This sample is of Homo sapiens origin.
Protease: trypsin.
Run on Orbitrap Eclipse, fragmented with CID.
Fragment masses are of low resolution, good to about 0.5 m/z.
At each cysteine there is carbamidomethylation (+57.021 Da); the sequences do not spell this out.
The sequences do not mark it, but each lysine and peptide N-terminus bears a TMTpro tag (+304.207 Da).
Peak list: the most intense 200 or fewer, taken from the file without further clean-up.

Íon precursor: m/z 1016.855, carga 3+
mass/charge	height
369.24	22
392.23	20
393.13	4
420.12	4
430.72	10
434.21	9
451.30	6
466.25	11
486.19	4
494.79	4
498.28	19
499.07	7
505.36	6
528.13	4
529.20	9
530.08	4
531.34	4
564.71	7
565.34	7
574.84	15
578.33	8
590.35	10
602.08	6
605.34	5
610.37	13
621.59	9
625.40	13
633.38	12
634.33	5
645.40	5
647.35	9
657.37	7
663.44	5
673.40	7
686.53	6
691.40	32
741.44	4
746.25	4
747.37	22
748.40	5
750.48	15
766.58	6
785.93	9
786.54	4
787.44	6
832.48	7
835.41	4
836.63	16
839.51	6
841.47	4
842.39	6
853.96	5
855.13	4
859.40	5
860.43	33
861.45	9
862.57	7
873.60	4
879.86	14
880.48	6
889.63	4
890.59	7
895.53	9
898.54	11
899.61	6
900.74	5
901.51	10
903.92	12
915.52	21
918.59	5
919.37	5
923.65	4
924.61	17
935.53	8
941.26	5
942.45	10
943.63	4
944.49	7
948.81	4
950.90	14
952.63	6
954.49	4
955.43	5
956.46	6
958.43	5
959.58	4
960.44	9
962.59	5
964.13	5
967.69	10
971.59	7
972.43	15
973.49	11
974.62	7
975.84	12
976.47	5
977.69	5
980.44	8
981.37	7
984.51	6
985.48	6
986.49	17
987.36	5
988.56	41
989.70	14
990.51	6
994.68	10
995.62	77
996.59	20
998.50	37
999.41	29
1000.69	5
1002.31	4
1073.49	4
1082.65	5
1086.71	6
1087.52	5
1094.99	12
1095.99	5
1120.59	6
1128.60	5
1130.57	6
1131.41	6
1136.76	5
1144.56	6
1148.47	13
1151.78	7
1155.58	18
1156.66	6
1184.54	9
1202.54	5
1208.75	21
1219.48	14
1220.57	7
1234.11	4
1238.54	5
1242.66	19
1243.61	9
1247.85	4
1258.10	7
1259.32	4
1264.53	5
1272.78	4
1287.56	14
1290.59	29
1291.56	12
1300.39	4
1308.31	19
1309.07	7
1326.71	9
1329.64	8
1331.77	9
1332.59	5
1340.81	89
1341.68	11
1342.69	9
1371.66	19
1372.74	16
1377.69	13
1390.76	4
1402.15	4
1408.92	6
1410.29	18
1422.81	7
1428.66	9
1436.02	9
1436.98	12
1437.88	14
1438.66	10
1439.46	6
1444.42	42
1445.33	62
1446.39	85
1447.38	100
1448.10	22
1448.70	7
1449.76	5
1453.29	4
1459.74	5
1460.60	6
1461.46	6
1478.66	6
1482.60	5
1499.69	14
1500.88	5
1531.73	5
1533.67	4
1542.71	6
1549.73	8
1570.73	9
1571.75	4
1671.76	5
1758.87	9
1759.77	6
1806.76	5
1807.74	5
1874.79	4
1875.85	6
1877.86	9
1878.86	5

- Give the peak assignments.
  369.24 y3+ | 898.54 y5+ | 995.62 y6+ | 498.28 y6++ | 1155.58 y7+ | 1242.66 y8+ | 1371.66 y9+ | 1499.69 y10+ | 750.48 y10++ | 1570.73 y11+ | 785.93 y11++ | 1671.76 y12+ | 836.63 y12++ | 1758.87 y13+ | 879.86 y13++ | 915.52 y14++ | 950.90 y15++ | 1094.99 y17++ | 1208.75 y19++ | 1308.31 y21++ | 434.21 b1+ | 633.38 b3+ | 747.37 b4+ | 860.43 b5+ | 988.56 b6+ | 1148.47 b7+ | 1219.48 b8+ | 1290.59 b9+ | 1377.69 b10+ | 1478.66 b11+ | 1549.73 b12+ | 1806.76 b14+ | 903.92 b14++ | 1340.81 b19++ | 1437.88 b21++ | 842.39 b5-H2O+ | 1130.57 b7-H2O+ | 1202.54 b8-NH3+ | 1331.77 b19-H2O++ | 1428.66 b21-H2O++ | 605.34 a3+ | 634.33 b3+ isotope | 748.40 b4+ isotope | 861.45 b5+ isotope | 899.61 y5+ isotope | 989.70 b6+ isotope | 996.59 y6+ isotope | 1156.66 y7+ isotope | 1220.57 b8+ isotope | 1243.61 y8+ isotope | 1291.56 b9+ isotope | 1372.74 y9+ isotope | 1500.88 y10+ isotope | 1571.75 y11+ isotope | 1759.77 y13+ isotope | 1807.74 b14+ isotope

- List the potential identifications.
  EAQNLQCAASTAQESCPPKPPR
Est. probability: 99%

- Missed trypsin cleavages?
  No site was missed.

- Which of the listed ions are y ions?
  y3, y5, y6, y7, y8, y9, y10, y11, y12, y13, y14, y15, y17, y19 and y21.

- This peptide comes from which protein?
  C2 domain-containing protein 2 (C2CD2, Q9Y426), residues 238 to 259.

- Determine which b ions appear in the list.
  b1, b3, b4, b5, b6, b7, b8, b9, b10, b11, b12, b14, b19 and b21.